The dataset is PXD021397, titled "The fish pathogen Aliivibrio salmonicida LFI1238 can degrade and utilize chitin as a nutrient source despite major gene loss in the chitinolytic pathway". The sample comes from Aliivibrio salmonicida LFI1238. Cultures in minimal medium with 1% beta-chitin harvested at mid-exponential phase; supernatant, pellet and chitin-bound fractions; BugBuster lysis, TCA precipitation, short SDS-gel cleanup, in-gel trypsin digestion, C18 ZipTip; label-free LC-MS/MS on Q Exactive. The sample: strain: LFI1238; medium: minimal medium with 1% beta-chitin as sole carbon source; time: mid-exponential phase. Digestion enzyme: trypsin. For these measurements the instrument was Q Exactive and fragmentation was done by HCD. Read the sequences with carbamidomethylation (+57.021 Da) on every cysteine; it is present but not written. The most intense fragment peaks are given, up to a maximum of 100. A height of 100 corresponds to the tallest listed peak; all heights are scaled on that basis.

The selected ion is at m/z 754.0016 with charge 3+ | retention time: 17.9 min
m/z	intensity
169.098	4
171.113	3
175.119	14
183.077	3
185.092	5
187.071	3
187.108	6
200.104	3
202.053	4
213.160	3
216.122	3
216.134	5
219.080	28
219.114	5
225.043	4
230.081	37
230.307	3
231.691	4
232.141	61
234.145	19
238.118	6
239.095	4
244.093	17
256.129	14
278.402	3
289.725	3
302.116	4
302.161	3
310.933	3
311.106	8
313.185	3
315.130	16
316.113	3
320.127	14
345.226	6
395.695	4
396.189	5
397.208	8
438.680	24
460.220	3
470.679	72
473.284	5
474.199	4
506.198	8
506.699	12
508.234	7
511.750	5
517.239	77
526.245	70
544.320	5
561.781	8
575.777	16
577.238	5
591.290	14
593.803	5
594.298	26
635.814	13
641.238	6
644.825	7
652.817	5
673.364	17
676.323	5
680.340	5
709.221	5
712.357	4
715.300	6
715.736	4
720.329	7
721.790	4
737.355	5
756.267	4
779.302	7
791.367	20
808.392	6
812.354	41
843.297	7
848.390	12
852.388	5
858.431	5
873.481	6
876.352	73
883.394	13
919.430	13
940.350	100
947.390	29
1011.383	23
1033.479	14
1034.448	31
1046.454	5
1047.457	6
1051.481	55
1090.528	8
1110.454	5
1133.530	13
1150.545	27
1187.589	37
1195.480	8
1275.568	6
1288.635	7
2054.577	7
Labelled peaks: 175.119 y1, 232.141 y2, 641.238 y5, 756.267 y6, 843.297 y7, 940.350 y8, 470.679 y8++, 1011.383 y9, 506.198 y9++, 1110.454 y10, 200.104 b2, 313.185 b3, 737.355 b7, 808.392 b8, 1051.481 b11, 526.245 b11++, 1150.545 b12, 575.777 b12++, 239.095 y4-NH3++, 577.238 y5-CH4SO, 779.302 y7-CH4SO, 876.352 y8-CH4SO, 438.680 y8-CH4SO++, 947.390 y9-CH4SO, 474.199 y9-CH4SO++, 1046.454 y10-CH4SO, 183.077 b2-NH3, 591.290 b6-NH3, 720.329 b7-NH3, 791.367 b8-NH3, 395.695 b8-H2O++, 396.189 b8-NH3++, 848.390 b9-NH3, 919.430 b10-NH3, 460.220 b10-NH3++, 1033.479 b11-H2O, 1034.448 b11-NH3, 517.239 b11-H2O++, 1133.530 b12-NH3, 169.098 AP internal, 171.113 VA internal, 185.092 PS internal, 187.071 AD internal, 238.118 APS-H2O internal, 244.093 GAD internal, 256.129 APS internal, 315.130 AGAD internal, 709.221 PSDM[Oxidation]M[Oxidation]D internal, 1047.457 y10-CH4SO M+1
Best candidate: QALSHAEAGADVVAPSDM[Oxidation]M[Oxidation]DGR
Chance of being right: 0.99
Also possible: -
PTMs: oxidation on M18 and oxidation on M19
Chemical formula: C90H146N28O36S2
Monoisotopic mass: 2258.9896 Da
Precursor mass error: -2.9 ppm
Intensity explained: 67%
Source protein: Delta-aminolevulinic acid dehydratase (hemB, B6EHB2)
Residues: 159-180
Observed mass: 2258.983 Da
Residues whose order the peaks leave open: Q1-A2, S4-E7, G9-D11, M18-D20